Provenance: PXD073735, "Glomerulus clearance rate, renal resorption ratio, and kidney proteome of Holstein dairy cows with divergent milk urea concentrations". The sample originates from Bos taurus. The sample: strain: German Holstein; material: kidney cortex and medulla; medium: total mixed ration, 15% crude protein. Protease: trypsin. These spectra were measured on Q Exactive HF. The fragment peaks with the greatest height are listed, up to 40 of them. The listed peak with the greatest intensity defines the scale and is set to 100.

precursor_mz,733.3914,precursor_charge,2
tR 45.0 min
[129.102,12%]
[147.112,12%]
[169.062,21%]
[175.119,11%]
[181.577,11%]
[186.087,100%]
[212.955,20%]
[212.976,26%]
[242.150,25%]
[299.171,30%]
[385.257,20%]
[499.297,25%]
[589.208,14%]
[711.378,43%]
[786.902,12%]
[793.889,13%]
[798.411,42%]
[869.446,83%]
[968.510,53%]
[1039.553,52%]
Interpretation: GQIQAVASPDNPIR 99%
PTMs: none; Share of listed intensity explained: 81%
Matched peaks: 169.06: b2-NH3, 175.12: y1, 186.09: b2, 242.15: int QI, 299.17: b3, 385.26: y3, 499.30: y4, 711.38: y6, 798.41: y7, 869.45: y8, 968.51: y9, 1039.55: y10